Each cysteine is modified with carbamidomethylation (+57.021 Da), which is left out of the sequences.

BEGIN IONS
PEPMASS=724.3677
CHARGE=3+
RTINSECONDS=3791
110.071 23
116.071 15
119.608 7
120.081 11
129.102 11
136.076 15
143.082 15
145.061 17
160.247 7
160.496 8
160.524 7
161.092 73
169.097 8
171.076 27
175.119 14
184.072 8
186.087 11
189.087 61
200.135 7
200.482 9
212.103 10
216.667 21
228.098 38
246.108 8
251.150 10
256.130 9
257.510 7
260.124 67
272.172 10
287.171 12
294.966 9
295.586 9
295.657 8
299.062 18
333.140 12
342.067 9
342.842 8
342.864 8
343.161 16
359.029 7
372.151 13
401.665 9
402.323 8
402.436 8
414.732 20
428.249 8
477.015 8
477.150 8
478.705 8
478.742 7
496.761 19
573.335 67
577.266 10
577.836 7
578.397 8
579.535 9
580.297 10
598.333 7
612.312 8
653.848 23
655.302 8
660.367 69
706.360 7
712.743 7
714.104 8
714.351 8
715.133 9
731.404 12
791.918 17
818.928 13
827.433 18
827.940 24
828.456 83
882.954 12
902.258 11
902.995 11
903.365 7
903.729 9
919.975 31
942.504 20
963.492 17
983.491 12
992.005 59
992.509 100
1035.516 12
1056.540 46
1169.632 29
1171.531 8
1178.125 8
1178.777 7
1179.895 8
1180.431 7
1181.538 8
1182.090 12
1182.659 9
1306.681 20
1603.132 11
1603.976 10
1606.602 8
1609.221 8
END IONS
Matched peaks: 175.119 y1, 573.335 y5, 287.171 y5 2+, 660.367 y6, 731.404 y7, 828.456 y8, 414.732 y8 2+, 942.504 y9, 1056.540 y10, 1169.632 y11, 1306.681 y12, 653.848 y12 2+, 791.918 y14 2+, 827.433 y15 2+, 919.975 y17 2+, 963.492 y18 2+, 992.005 y19 2+, 1035.516 y20 2+, 189.087 b2, 246.108 b3, 333.140 b4, 818.928 y15-NH3 2+, 882.954 y16-NH3 2+, 983.491 y19-NH3 2+, 171.076 b2-H2O, 228.098 b3-H2O, 372.151 b5-H2O, 161.092 a2, 145.061 int(SG), 169.097 int(PA), 186.087 int(GQ), 212.103 int(NP), 251.150 int(LH), 256.130 int(PAS), 343.161 int(ASPS), 110.071 H immonium, 136.076 Y immonium, 827.940 y15 2+ M+1, 992.509 y19 2+ M+1
Top candidate: TSGSGQAYLHINNPASPSLTR (0.99)
Mods: none
Elemental formula: C92H147N29O32
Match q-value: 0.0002
Species: Phaffia rhodozyma
Residues whose order the peaks leave open: G5-Q6, Y8-L9, P17-T20

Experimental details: The origin of the sample is Phaffia rhodozyma. Experimental condition: strain: CBS 6938; genotype: wild type; material: cells; time: 12 h culture; extract: K-ε-GG ubiquitin remnant peptide enrichment. The digest was prepared with trypsin. Note that the data were acquired on Q Exactive HF-X with HCD fragmentation.